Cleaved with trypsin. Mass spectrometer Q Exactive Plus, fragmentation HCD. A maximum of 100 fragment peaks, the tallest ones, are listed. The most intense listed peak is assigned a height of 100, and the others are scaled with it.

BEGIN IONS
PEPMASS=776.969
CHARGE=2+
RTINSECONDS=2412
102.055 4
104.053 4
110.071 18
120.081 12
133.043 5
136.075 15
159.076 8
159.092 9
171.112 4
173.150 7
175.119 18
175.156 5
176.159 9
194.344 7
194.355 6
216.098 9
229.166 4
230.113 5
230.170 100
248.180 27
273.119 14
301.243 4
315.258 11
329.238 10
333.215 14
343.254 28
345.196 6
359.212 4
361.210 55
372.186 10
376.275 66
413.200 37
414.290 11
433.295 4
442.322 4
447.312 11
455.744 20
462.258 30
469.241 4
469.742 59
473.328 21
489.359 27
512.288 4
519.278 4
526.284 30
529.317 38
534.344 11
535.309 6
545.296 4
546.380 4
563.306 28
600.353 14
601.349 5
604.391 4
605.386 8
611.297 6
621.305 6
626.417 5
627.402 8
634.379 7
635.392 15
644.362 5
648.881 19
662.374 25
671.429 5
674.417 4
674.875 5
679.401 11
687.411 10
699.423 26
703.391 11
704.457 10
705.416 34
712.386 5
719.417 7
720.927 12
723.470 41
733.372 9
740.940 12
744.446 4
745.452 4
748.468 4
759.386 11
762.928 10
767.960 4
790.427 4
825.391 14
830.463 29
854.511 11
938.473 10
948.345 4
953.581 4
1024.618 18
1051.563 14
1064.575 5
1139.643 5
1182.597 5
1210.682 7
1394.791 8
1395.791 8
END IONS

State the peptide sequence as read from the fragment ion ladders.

For precursor m/z 776.969 and charge 2+: neutral mass 1551.923 Da.

y-ion ladder, read starting at the C-terminus, from H2O plus a proton (19.018):
y1 376.275: +357.257 = K(+229.16)
y2 489.359: +113.084 = L/I
y3 626.417: +137.058 = H
y4 723.470: +97.053 = P
y5 854.511: +131.041 = M
y6 953.581: +99.070 = V
y7 1024.618: +71.037 = A
y8 1139.643: +115.025 = D
y9 1210.682: +71.039 = A
What remains between the final y ion and the whole peptide (MH+)? 342.25 = L/I with the terminal +229.16

We read the b series from the N-terminus, starting from a proton (1.007):
b1 343.254: +342.247 = L/I with the terminal +229.16
b2 414.290: +71.036 = A
b3 529.317: +115.027 = D
b4 600.353: +71.036 = A
b5 699.423: +99.070 = V
b6 830.463: +131.040 = M
b8 1064.575: +234.112 = perhaps A + Y, or F + S, or H + P (order unknown)
Gap from the last b ion to MH+ - H2O: 470.35 = perhaps K(+229.16) + L/I (order unknown)

The spectrum matches [TMT6plex]-LADAVMPHLK[TMT6plex], whose calculated mass is 1551.921 Da. Telling L from I takes more than these masses.

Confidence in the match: confident, 99%
Annotation:
104.05 Imm-M
110.07 Imm-H
230.17 whole tag
315.26 a1
343.25 b1
376.28 y1
414.29 b2
489.36 y2
529.32 b3
600.35 b4
626.42 y3
671.43 a5
699.42 b5
723.47 y4
767.96 prec-H2O²⁺
830.46 b6
854.51 y5
953.58 y6
1024.62 y7
1064.58 b8
1139.64 y8
1210.68 y9